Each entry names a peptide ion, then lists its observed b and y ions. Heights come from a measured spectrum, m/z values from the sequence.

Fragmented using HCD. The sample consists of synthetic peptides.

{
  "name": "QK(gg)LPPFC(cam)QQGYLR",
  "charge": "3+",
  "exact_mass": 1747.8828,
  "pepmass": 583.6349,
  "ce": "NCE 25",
  "peaks": [[175.119,13.00,"y1"],[288.203,12.00,"y2"],[291.174,20.00,"b4++"],[318.677,6.00,"y5++"],[339.700,37.99,"b5++"],[371.204,12.00,"b2"],[382.706,6.00,"y6++"],[413.235,18.01,"b6++"],[451.266,11.00,"y3"],[462.721,34.01,"y7++"],[484.288,34.01,"b3"],[493.250,20.00,"b7++"],[508.288,100.00,"y4"],[557.279,9.00,"b8++"],[581.341,9.00,"b4"],[584.782,10.00,"y9++"],[621.308,12.00,"b9++"],[633.308,48.00,"y10++"],[636.346,89.01,"y5"],[678.393,4.00,"b5"],[689.850,3.00,"y11++"],[764.405,85.01,"y6"],[825.462,47.00,"b6"],[924.436,64.99,"y7"],[985.492,15.00,"b7"],[1071.504,10.00,"y8"],[1113.551,3.00,"b8"],[1168.557,5.00,"y9"]]
}

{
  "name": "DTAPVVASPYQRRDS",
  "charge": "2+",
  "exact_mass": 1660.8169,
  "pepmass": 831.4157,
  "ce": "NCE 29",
  "peaks": [[217.082,2.00,"b2"],[377.178,1.00,"y3"],[385.172,2.00,"b4"],[484.240,3.00,"b5"],[504.746,1.00,"y8++"],[540.265,2.00,"y9++"],[583.309,1.00,"b6"],[589.799,2.00,"y10++"],[654.346,1.00,"b7"],[687.860,16.00,"y12++"],[721.381,7.00,"b13++"],[723.378,6.00,"y13++"],[773.902,100.00,"y14++"],[778.894,28.00,"b14++"],[921.454,1.00,"y7"],[1008.486,1.00,"y8"],[1079.523,2.00,"y9"]]
}

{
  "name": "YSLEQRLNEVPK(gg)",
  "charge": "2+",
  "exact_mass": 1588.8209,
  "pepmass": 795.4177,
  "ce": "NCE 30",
  "peaks": [[261.156,6.00,"y1"],[358.208,100.00,"y2"],[457.277,3.00,"y3"],[567.283,3.00,"b9++"],[777.389,2.00,"b6"],[890.473,1.00,"b7"],[969.548,1.00,"y7"],[1004.516,2.00,"b8"],[1097.606,2.00,"y8"],[1133.559,30.00,"b9"],[1226.649,1.00,"y9"],[1232.627,49.00,"b10"]]
}

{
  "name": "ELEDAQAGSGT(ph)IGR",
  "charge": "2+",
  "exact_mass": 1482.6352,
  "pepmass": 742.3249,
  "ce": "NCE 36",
  "peaks": [[175.119,54.00,"y1"],[232.140,77.00,"y2"],[243.134,100.00,"b2"],[345.224,77.00,"y3"],[487.203,26.00,"b4"],[727.313,48.00,"y7"],[798.351,60.99,"y8"],[997.446,27.00,"y10"]]
}

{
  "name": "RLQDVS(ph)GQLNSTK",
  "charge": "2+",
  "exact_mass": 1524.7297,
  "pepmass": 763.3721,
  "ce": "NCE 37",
  "peaks": [[147.113,66.99,"y1"],[248.160,50.98,"y2"],[270.192,12.00,"b2"],[335.193,62.99,"y3"],[398.251,29.00,"b3"],[449.235,33.01,"y4"],[513.278,100.00,"b4"],[562.320,18.01,"y5"],[612.346,22.00,"b5"],[747.400,10.00,"y7"],[964.425,15.00,"b8"]]
}

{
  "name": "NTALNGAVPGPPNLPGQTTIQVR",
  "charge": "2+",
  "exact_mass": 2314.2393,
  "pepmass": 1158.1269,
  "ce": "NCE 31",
  "peaks": [[216.098,13.00,"b2"],[274.187,4.00,"y2"],[287.135,13.00,"b3"],[400.219,7.00,"b4"],[402.246,5.00,"y3"],[514.262,3.00,"b5"],[515.330,2.00,"y4"],[571.283,3.00,"b6"],[616.378,3.00,"y5"],[642.321,7.00,"b7"],[710.899,18.99,"y13++"],[717.425,3.00,"y6"],[739.410,2.00,"y14++"],[741.389,6.00,"b8"],[787.936,25.00,"y15++"],[837.470,6.00,"y16++"],[999.558,28.00,"y9"],[1112.642,3.00,"y10"],[1323.738,5.00,"y12"],[1420.791,7.00,"y13"],[1477.812,4.00,"y14"],[1574.865,100.00,"y15"],[1673.933,5.00,"y16"],[1744.970,1.00,"y17"],[1801.992,1.00,"y18"]]
}

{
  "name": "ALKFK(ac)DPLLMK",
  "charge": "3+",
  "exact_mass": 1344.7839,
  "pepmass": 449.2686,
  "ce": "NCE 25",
  "peaks": [[147.113,8.00,"y1"],[185.128,12.00,"b2"],[278.153,9.00,"y2"],[301.191,25.00,"y5++"],[313.223,1.00,"b3"],[315.702,3.00,"b5++"],[358.704,2.00,"y6++"],[373.216,13.00,"b6++"],[391.237,18.01,"y3"],[421.742,4.00,"b7++"],[460.292,2.00,"b4"],[504.321,7.00,"y4"],[517.291,4.00,"y8++"],[534.826,1.00,"b9++"],[581.339,100.00,"y9++"],[601.374,49.00,"y5"],[630.397,4.00,"b5"],[637.881,45.00,"y10++"],[716.401,10.00,"y6"],[745.424,16.00,"b6"],[842.477,2.00,"b7"],[886.507,2.00,"y7"],[955.561,2.00,"b8"],[1033.575,7.00,"y8"]]
}

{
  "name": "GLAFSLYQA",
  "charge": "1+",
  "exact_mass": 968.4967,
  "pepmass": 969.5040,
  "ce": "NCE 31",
  "peaks": [[171.113,37.99,"b2"],[218.114,39.99,"y2"],[242.150,100.00,"b3"],[381.177,29.00,"y3"],[389.218,15.00,"b4"],[476.250,39.99,"b5"],[494.261,3.00,"y4"],[581.293,3.00,"y5"],[589.334,17.00,"b6"],[752.398,7.00,"b7"]]
}

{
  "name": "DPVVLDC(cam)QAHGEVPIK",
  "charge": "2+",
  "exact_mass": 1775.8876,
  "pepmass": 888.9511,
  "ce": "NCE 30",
  "peaks": [[147.113,18.01,"y1"],[213.087,28.00,"b2"],[260.197,4.00,"y2"],[312.155,100.00,"b3"],[357.250,74.02,"y3"],[411.224,52.00,"b4"],[456.318,20.00,"y4"],[524.308,13.00,"b5"],[569.787,6.00,"y10++"],[627.301,11.00,"y11++"],[639.335,5.00,"b6"],[642.382,18.99,"y6"],[683.843,14.00,"y12++"],[733.377,23.00,"y13++"],[779.441,23.00,"y7"],[782.911,4.00,"y14++"],[831.438,23.00,"y15++"],[850.478,7.00,"y8"],[998.461,4.00,"b9"],[1135.520,4.00,"b10"],[1138.567,23.00,"y10"],[1253.594,46.00,"y11"],[1321.584,22.00,"b12"],[1366.678,58.98,"y12"],[1420.653,20.00,"b13"],[1465.747,22.00,"y13"]]
}

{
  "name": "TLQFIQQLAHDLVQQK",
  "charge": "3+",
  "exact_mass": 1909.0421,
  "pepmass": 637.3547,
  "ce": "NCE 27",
  "peaks": [[147.113,3.00,"y1"],[215.139,35.01,"b2"],[275.171,4.00,"y2"],[343.198,15.00,"b3"],[403.230,4.00,"y3"],[434.238,3.00,"y7++"],[469.756,4.00,"y8++"],[490.266,6.00,"b4"],[502.298,3.00,"y4"],[526.298,6.00,"y9++"],[590.328,10.00,"y10++"],[590.827,5.00,"b10++"],[603.350,1.00,"b5"],[615.382,4.00,"y5"],[648.341,1.00,"b11++"],[654.357,24.00,"y11++"],[710.899,37.99,"y12++"],[730.409,5.00,"y6"],[784.433,89.01,"y13++"],[848.462,100.00,"y14++"],[867.468,7.00,"y7"],[905.005,2.00,"y15++"],[938.505,8.00,"y8"],[1051.589,4.00,"y9"],[1179.648,3.00,"y10"],[1180.647,1.00,"b10"],[1307.707,1.00,"y11"]]
}

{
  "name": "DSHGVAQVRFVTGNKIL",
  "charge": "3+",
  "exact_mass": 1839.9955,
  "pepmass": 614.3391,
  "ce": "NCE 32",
  "peaks": [[203.066,2.78,"b2"],[284.130,2.78,"b6++"],[340.125,25.00,"b3"],[348.159,22.22,"b7++"],[397.147,25.00,"b4"],[397.693,30.57,"b8++"],[496.215,27.78,"b5"],[524.319,36.11,"y9++"],[567.252,25.00,"b6"],[573.853,11.11,"y10++"],[637.883,5.55,"y11++"],[673.401,30.57,"y12++"],[695.311,88.87,"b7"],[722.935,11.11,"y13++"],[751.446,52.78,"y14++"],[794.379,100.00,"b8"],[819.976,5.55,"y15++"],[1047.631,50.00,"y9"],[1146.699,11.11,"y10"]]
}